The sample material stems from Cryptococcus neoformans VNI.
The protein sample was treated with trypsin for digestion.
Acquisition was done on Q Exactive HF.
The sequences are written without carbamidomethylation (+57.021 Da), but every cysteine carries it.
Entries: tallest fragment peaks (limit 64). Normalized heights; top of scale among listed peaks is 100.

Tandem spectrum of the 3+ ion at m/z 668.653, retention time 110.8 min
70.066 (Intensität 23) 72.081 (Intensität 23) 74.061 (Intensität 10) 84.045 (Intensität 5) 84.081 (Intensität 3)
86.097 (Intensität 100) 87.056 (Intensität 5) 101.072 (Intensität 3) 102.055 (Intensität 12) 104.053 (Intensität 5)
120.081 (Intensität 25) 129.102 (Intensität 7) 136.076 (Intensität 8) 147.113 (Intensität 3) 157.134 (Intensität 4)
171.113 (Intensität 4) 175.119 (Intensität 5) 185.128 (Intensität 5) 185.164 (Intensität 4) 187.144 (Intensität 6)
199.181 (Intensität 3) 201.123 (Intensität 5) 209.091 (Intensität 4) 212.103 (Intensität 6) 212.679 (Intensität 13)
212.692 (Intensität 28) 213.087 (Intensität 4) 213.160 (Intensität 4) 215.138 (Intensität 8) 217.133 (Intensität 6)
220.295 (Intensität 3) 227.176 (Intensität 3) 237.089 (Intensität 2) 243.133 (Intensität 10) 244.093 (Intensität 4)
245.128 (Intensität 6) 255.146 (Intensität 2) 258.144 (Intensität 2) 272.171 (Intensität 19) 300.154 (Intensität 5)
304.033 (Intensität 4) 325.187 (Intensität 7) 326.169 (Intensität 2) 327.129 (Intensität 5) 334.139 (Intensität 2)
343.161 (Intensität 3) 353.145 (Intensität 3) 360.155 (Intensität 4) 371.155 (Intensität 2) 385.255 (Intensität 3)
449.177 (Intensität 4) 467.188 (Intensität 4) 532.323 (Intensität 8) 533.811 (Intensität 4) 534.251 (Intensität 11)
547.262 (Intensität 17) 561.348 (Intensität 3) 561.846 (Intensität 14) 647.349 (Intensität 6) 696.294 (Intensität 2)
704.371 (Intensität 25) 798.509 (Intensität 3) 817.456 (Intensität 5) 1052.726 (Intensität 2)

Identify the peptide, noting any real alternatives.
EPGSNGPGFNETLGDFIPR [99%]

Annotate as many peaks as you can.
175.119,y1+
272.171,y2+
385.255,y3+
532.323,y4+
647.349,y5+
704.371,y6+
817.456,y7+
371.155,b4+
696.294,b8+
255.146,y2-NH3+
209.091,b2-H2O+
353.145,b4-H2O+
467.188,b5-H2O+
102.055,a1+
343.161,a4+
171.113,internal-LG
187.144,internal-TL-CO
212.103,internal-GPG
215.138,internal-TL
244.093,internal-NE
70.066,immonium P
74.061,immonium T
84.045,immonium E-H2O
86.097,immonium L/I
87.056,immonium N
120.081,immonium F

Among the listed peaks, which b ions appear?
b4 and b8.

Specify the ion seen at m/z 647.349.
Peak at m/z 647.349, assigned y5+: the last 5 residues (DFIPR), charge 1+.